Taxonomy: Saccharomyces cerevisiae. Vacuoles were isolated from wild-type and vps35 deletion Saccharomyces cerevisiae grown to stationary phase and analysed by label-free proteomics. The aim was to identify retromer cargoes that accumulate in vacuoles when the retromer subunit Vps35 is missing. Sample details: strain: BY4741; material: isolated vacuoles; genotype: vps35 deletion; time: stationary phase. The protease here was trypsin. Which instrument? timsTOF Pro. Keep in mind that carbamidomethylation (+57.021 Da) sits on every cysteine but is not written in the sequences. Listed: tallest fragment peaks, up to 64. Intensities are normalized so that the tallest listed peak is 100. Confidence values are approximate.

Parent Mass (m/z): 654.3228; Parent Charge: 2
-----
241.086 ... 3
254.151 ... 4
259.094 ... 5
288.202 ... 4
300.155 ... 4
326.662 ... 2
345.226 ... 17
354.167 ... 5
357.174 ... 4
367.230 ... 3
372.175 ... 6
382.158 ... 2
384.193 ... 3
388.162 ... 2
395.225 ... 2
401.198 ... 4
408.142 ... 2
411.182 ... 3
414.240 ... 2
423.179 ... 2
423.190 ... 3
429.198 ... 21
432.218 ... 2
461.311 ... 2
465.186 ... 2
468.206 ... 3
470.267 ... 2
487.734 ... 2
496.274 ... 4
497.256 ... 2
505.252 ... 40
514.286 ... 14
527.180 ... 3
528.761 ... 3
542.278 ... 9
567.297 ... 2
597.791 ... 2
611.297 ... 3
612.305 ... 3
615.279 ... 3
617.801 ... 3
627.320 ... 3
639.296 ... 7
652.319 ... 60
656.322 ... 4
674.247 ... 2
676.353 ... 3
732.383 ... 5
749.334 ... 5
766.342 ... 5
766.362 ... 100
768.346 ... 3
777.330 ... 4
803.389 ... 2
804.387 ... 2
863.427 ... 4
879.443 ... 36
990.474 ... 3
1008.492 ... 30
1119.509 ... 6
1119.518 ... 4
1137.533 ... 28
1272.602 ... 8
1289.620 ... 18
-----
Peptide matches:
- GLEELNFCGIR (99%)
Mods: only the fixed ones
Molecular formula: C56H90N16O18S
Backbone bonds with an ion: 8 of 10
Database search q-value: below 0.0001
Protein match: Serine/threonine-protein kinase VPS15 (VPS15, P22219)
Location: 1334-1344
Organism: Saccharomyces cerevisiae
Precursor neutral mass: 1306.631 Da
Fragment ions:
766.36 → y6+
652.32 → y5+
505.25 → y4+
879.44 → y7+
1008.49 → y8+
1137.53 → y9+
429.20 → b4+
345.23 → y3+
514.29 → a5+
542.28 → b5+
639.30 → b6-NH3+
372.18 → internal LEE
749.33 → y6-NH3+
354.17 → internal LEE-H2O
656.32 → b6+
300.16 → b3+
1119.52 → y9-H2O+
401.20 → a4+
357.17 → internal ELN
288.20 → y2+
411.18 → b4-H2O+
990.47 → y8-H2O+
326.66 → y5++
803.39 → b7+